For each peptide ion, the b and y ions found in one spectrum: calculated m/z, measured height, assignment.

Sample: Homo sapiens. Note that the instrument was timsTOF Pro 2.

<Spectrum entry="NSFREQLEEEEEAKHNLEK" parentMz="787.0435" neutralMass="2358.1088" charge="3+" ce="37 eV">
<mz>484.762 502.743 567.265 631.786 640.341 760.829 762.353 875.437 968.516 985.946 1004.480 1042.488 1107.009</mz>
<y>100 37 67 66 52 95 36 26 59 81 33 34 59</y>
<ann>"y8²⁺" "b8²⁺" "b9²⁺" "b10²⁺" "y5" "b12²⁺" "b6" "b7" "y8" "b16²⁺" "b8" "b17²⁺" "b18²⁺"</ann>
</Spectrum>

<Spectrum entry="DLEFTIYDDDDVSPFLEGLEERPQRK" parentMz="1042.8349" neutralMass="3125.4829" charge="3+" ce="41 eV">
<mz>358.161 505.229 606.277 677.875 719.361 799.936 843.452 882.424 892.986 1008.013 1065.527 1112.478 1123.040 1204.572 1261.114 1311.638 1385.172 1441.601</mz>
<y>68 52 100 50 45 68 89 47 48 72 32 47 90 70 50 70 46 42</y>
<ann>"b3" "b4" "b5" "y11²⁺" "b6" "y13²⁺" "y14²⁺" "b7" "y15²⁺" "y17²⁺" "y18²⁺" "b9" "y19²⁺" "y20²⁺" "y21²⁺" "y22²⁺" "y23²⁺" "b12"</ann>
</Spectrum>

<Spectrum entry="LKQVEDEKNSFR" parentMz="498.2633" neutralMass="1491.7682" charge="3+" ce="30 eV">
<mz>242.186 322.187 326.182 370.245 390.704 409.219 448.217 469.313 512.738 523.262 562.273 626.302 651.357 690.349 713.383 780.400 895.427 970.520 1024.469 1123.538</mz>
<y>35 41 6 12 29 41 27 24 27 75 32 100 24 34 28 23 12 18 35 41</y>
<ann>"b2" "y2" "y5²⁺" "b3" "y6²⁺" "y3" "y7²⁺" "b4" "y8²⁺" "y4" "y9²⁺" "y10²⁺" "y5" "y11²⁺" "b6" "y6" "y7" "b8" "y8" "y9"</ann>
</Spectrum>

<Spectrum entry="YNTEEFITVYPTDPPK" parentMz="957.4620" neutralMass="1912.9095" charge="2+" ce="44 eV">
<mz>278.114 341.218 456.245 508.204 637.246 654.346 784.315 817.409 897.399 916.477 1017.525 1097.515 1130.609 1260.578 1277.678 1406.720 1636.810</mz>
<y>49 100 83 40 49 50 58 68 66 75 30 34 74 78 14 6 37</y>
<ann>"b2" "y3" "y4" "b4" "b5" "y6" "b6" "y7" "b7" "y8" "y9" "b9" "y10" "b10" "y11" "y12" "y14"</ann>
</Spectrum>

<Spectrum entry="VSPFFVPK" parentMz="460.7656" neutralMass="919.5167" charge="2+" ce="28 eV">
<mz>244.166 490.302 578.297 637.371 734.424 821.456</mz>
<y>81 100 51 97 57 59</y>
<ann>"y2" "y4" "b5" "y5" "y6" "y7"</ann>
</Spectrum>

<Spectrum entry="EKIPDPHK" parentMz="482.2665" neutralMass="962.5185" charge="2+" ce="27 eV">
<mz>284.172 381.224 583.309 593.304 706.388 817.420</mz>
<y>54 60 100 43 26 49</y>
<ann>"y2" "y3" "b5" "y5" "y6" "b7"</ann>
</Spectrum>

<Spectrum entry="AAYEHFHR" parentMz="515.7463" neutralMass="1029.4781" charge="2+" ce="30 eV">
<mz>312.178 459.246 572.246 596.305 719.315 725.348 856.374 888.411 959.448</mz>
<y>76 71 6 100 41 26 52 53 68</y>
<ann>"y2" "y3" "b5" "y4" "b6" "y5" "b7" "y6" "y7"</ann>
</Spectrum>

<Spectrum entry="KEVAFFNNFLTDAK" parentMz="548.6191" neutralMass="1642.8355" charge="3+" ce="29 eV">
<mz>218.150 333.177 357.213 428.250 434.225 547.309 575.319 694.377 722.387 808.420 836.430 922.463 950.473 1069.531 1097.542</mz>
<y>83 44 38 31 70 100 65 62 50 38 31 35 5 71 36</y>
<ann>"y2" "y3" "b3" "b4" "y4" "y5" "b5" "y6" "b6" "y7" "b7" "y8" "b8" "y9" "b9"</ann>
</Spectrum>